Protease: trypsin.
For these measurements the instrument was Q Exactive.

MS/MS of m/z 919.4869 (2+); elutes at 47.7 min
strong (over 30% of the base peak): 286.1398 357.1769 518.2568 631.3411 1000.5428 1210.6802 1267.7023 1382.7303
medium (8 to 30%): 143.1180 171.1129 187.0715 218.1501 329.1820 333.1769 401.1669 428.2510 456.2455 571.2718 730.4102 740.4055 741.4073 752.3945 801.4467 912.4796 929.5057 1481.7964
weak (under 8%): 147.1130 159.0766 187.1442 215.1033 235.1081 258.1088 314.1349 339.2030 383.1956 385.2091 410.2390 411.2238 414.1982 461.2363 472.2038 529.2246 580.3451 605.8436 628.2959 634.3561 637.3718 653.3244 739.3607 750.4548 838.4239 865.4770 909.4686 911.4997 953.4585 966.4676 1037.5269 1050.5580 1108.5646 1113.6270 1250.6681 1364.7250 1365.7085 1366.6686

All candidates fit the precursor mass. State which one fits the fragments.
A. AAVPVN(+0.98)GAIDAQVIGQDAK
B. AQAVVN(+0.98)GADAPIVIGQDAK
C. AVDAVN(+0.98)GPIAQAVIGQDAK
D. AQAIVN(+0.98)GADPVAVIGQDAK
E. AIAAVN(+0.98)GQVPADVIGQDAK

Option C. Matched b and y ions per candidate: 11 for A, 8 for B, 28 for C, 10 for D and 8 for E.

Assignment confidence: almost certain, 99%
Peak labels:
- 143.1180: a2
- 147.1130: y1
- 159.0766: int. DA-CO
- 171.1129: b2
- 187.0715: int. DA
- 215.1033: int. VD
- 218.1501: y2
- 286.1398: b3
- 329.1820: a4
- 333.1769: y3
- 339.2030: int. GPIA
- 357.1769: b4
- 383.1956: int. N(+0.98)GPI
- 385.2091: int. VDAV
- 401.1669: int. DAVN(+0.98)
- 410.2390: int. PIAQ
- 414.1982: int. IGQD
- 428.2510: a5
- 456.2455: b5
- 461.2363: y4
- 518.2568: y5
- 571.2718: b6
- 580.3451: int. PIAQAV
- 605.8436: y12++
- 628.2959: b7
- 631.3411: y6
- 634.3561: y13++
- 730.4102: y7
- 741.4073: y15++
- 801.4467: y8
- 838.4239: b9
- 909.4686: b10
- 911.4997: y9-H2O
- 912.4796: y9-NH3
- 929.5057: y9
- 1000.5428: y10
- 1037.5269: b11
- 1108.5646: b12
- 1113.6270: y11
- 1210.6802: y12
- 1250.6681: y13-NH3
- 1267.7023: y13
- 1364.7250: y14-H2O
- 1365.7085: y14-NH3
- 1382.7303: y14
- 1481.7964: y15